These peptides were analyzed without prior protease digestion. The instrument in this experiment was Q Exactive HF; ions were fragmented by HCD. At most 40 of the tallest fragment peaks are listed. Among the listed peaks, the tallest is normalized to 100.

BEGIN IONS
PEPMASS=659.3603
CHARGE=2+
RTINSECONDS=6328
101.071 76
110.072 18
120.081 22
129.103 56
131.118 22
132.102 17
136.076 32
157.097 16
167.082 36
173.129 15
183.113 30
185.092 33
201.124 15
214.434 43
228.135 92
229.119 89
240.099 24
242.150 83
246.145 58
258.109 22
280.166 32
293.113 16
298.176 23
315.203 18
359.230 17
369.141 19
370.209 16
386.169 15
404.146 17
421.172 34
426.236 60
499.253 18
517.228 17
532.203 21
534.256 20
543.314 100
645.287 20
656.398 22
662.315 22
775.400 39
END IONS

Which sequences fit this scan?
  LQQEYLPSLQV - 0.99

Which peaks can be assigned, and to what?
y2+ = 246.15 | y3+ = 359.23 | y5+ = 543.31 | y6+ = 656.40 | b2+ = 242.15 | b3+ = 370.21 | b4+ = 499.25 | b5+ = 662.32 | b6+ = 775.40 | y2-H2O+ = 228.14 | y2-NH3+ = 229.12 | b5-NH3+ = 645.29 | internal-LPS-H2O = 280.17 | internal-LPS = 298.18 | internal-QQE = 386.17 | internal-QEY = 421.17 | internal-PSLQ = 426.24 | internal-QEYL = 534.26 | imm. Q = 101.07 | imm. Y = 136.08

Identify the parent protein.
Exportin-T (XPOT, O43592), residues 919 to 929.

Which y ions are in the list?
y2, y3, y5 and y6.

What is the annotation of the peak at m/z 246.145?
Peak m/z 246.145 -> y2+: the last 2 residues (QV), charge 1+.